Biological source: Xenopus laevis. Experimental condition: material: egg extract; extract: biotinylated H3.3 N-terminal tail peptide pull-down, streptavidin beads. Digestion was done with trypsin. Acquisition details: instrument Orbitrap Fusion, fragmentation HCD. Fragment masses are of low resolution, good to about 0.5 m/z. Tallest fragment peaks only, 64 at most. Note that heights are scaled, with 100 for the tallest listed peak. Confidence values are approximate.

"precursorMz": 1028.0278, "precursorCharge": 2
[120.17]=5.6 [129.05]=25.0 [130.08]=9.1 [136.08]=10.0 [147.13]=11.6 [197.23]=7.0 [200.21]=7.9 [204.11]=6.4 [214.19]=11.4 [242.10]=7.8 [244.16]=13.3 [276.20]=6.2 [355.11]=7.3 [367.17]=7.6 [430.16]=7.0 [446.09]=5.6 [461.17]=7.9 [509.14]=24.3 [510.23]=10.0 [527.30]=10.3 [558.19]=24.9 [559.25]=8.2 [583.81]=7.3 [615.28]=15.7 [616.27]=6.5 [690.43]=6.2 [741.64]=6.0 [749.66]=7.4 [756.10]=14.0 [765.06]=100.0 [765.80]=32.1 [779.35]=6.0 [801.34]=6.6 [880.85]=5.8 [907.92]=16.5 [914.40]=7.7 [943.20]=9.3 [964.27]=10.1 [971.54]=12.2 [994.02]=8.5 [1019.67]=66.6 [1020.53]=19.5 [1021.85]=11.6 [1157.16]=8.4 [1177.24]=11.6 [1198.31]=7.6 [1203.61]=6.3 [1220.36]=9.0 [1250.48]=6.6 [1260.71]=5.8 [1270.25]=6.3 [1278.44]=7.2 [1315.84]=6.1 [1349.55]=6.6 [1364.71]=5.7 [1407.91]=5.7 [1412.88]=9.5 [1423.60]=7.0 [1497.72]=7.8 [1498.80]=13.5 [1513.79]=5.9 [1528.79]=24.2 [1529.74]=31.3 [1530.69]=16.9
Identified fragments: y1 (147.13), y2 (204.11), y5 (461.17), y6 (558.19), y7 (615.28), y15 (1528.79), y15++ (765.06), y18++ (907.92), y19++ (964.27), b2 (242.10), b5 (527.30), b14 (1497.72), y1-H2O (129.05), b12-NH3 (1260.71), a2 (214.19), Y immonium (136.08), y6 isotope (559.25), y7 isotope (616.27)
Plausible peptides:
  QIGIDPPRGVLMYGPPGCGK | 0.90
Mods: none
Elemental formula: C91H147N25O25S2
Theoretical neutral mass: 2054.0441 Da
Bonds covered: 8 of 19
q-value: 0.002
Measured neutral mass: 2054.041 Da
Residues the ladder does not order: G3-D5, P6-Y13, P16-C18